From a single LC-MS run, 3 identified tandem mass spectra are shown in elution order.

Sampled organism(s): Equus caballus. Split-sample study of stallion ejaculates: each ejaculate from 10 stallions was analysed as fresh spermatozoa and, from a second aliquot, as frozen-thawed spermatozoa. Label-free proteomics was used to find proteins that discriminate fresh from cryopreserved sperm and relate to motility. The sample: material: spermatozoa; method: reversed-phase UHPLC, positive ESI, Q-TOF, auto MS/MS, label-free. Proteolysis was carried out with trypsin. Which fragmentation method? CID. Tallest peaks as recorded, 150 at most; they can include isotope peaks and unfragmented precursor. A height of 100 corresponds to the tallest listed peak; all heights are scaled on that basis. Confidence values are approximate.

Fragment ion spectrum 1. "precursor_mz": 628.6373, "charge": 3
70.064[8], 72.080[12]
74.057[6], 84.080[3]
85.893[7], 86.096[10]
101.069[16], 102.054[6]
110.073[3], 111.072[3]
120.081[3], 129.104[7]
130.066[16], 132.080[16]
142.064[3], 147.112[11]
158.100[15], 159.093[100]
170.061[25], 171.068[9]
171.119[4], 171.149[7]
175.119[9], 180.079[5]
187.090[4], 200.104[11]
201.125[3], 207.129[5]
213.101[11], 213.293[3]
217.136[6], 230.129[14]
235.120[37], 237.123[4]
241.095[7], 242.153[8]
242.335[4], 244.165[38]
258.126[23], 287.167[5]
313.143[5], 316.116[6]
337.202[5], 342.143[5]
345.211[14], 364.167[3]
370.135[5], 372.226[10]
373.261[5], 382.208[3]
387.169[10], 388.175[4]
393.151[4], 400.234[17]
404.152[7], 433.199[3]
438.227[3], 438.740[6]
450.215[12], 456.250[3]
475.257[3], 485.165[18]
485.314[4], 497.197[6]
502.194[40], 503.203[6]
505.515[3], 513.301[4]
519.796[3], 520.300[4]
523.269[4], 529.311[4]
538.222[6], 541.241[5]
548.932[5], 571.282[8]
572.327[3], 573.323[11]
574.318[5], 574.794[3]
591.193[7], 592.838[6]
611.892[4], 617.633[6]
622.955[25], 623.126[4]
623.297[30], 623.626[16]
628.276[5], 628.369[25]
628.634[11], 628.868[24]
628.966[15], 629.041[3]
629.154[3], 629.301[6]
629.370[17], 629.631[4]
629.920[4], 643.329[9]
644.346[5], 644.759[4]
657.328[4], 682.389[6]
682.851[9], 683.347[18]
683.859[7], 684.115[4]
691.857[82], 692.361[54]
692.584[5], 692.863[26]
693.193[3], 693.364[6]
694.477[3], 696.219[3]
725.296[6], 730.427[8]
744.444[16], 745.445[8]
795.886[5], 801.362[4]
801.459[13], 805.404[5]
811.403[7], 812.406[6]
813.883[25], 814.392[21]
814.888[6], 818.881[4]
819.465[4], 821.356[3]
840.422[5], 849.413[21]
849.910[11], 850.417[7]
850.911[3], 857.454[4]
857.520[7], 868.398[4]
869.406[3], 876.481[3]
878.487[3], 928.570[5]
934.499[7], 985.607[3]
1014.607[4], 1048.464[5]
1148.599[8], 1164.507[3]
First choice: WAEDPHSQGGFVVETPK (very high)
Chemical formula: C85H122N22O27; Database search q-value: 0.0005; Precursor neutral mass: 1882.890 Da
Interpreted peaks:
* 159.09 = imm(W)
* 691.86 = y13++
* 692.36 = y13++ isotope
* 502.19 = b4
* 244.17 = y2
* 235.12 = internal PH
* 692.86 = y13++ 2nd isotope
* 622.96 = prec-NH3+++
* 813.88 = y15++
* 258.13 = b2
* 849.41 = y16++
* 683.35 = y13-NH3++
* 628.97 = prec+++ isotope
* 230.13 = a2
* 345.21 = y3
* 801.46 = y7-H2O
* 72.08 = imm(V)
* 628.63 = prec+++
* 147.11 = y1
* 573.32 = y5
* 849.91 = y16++ isotope
* 387.17 = b3
* 643.33 = y12++
* 682.85 = y13-H2O++
* 1148.60 = y11
* 70.06 = imm(P)
* 850.42 = y16++ 2nd isotope
* 129.10 = y1-H2O
* 438.74 = y8++
* 102.05 = imm(E)
* 629.30 = prec+++ 2nd isotope
* 693.36 = y13++ 3rd isotope
* 316.12 = internal AED
* 287.17 = y5++
* 840.42 = y16-H2O++
* 629.63 = prec+++ 3rd isotope
* 388.18 = b3 isotope
* 819.47 = y7
* 475.26 = internal FVVE
* 110.07 = imm(H)
* 876.48 = y8
* 456.25 = y4-H2O
* 120.08 = imm(F)
* 574.79 = y11++
* 84.08 = imm(K-NH3)

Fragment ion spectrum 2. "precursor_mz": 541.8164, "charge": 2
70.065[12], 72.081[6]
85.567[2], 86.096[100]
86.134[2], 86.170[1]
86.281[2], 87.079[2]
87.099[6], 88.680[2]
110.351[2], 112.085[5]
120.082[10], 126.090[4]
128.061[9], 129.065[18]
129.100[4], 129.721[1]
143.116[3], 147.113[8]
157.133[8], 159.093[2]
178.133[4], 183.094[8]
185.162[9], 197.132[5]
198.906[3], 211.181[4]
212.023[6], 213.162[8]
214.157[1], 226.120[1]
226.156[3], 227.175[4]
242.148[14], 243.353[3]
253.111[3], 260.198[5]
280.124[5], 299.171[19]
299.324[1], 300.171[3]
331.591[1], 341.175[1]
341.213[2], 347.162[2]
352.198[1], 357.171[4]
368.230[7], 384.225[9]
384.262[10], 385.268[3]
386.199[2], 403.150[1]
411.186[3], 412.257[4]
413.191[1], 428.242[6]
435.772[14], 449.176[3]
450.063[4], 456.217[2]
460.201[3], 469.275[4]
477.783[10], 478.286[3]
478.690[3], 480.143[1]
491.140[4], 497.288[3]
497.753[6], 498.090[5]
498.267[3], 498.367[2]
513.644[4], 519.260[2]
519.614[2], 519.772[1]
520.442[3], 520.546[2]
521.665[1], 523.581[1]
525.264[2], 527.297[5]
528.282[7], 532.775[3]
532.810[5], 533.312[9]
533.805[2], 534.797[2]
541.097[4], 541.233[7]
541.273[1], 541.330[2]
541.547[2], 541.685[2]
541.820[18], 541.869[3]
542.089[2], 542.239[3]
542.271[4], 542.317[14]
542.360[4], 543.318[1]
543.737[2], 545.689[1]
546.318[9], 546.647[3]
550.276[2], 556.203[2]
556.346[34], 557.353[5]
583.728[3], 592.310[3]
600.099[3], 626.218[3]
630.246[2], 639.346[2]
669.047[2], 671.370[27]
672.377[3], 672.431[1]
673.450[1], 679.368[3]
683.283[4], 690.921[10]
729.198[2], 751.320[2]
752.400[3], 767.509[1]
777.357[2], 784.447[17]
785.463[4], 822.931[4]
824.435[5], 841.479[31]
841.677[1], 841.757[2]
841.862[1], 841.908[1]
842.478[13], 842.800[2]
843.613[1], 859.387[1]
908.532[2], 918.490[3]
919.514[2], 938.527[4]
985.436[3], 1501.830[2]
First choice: AGLGLDPQALK (very high)
Chemical formula: C48H83N13O15; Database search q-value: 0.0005; Precursor neutral mass: 1081.618 Da
Interpreted peaks:
* 86.10 = imm(L/I)
* 556.35 = y5
* 841.48 = y8
* 671.37 = y6
* 299.17 = b4
* 129.07 = b2
* 784.45 = y7
* 242.15 = b3
* 70.07 = imm(P)
* 477.78 = y9++
* 384.26 = a5
* 384.23 = y7-NH3++
* 147.11 = y1
* 260.20 = y2
* 557.35 = y5 isotope
* 532.81 = prec-H2O++
* 824.44 = y8-NH3
* 412.26 = b5
* 469.28 = y9-NH3++
* 478.29 = y9++ isotope
* 497.29 = y10-H2O++
* 918.49 = b10-H2O
* 672.38 = y6 isotope
* 385.27 = a5 isotope
* 752.40 = b8
* 300.17 = b4 isotope
* 214.16 = a3
* 226.12 = internal PQ

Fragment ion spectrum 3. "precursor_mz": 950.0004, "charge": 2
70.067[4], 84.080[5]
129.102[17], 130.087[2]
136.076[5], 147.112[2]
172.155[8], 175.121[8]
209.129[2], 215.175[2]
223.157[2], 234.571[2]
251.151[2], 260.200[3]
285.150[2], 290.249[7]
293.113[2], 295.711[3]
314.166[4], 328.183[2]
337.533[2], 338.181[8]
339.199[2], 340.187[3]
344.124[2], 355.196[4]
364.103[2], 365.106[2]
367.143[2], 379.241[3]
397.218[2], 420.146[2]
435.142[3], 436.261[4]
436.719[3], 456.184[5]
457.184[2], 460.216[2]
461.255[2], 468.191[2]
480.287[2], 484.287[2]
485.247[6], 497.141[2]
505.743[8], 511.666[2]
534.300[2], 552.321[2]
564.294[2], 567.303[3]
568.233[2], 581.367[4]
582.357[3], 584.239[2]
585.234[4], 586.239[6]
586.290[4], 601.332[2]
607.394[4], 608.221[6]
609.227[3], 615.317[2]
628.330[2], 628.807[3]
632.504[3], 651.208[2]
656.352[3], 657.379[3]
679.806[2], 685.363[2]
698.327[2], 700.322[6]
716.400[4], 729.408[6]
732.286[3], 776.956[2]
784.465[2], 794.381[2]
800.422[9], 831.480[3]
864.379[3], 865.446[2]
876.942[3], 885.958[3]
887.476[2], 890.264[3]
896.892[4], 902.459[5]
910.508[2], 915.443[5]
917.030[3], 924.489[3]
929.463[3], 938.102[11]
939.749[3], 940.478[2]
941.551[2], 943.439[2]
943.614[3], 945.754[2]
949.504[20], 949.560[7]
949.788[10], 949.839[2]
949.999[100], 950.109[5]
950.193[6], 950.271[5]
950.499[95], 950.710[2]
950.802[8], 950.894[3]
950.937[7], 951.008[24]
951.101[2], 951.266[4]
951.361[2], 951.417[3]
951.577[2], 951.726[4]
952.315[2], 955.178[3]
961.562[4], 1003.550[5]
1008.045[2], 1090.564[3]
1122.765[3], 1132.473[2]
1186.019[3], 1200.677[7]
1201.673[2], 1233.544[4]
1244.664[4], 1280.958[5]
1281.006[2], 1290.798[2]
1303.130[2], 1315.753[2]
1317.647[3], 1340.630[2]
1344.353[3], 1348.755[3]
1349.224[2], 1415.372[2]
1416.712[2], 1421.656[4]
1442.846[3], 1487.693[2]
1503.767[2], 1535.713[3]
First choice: KGPISVAINAFGMQFYR (high)
Chemical formula: C88H135N23O22S; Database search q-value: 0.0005; Precursor neutral mass: 1897.986 Da
Interpreted peaks:
* 950.00 = prec++
* 175.12 = y1
* 338.18 = y2
* 485.25 = y3
* 136.08 = imm(Y)
* 84.08 = imm(K-NH3)
* 70.07 = imm(P)
* 1317.65 = y11
* 582.36 = b6
* 379.24 = b4-NH3
* 885.96 = y16++
* 876.94 = y16-H2O++
* 1416.71 = y12
* 1503.77 = y13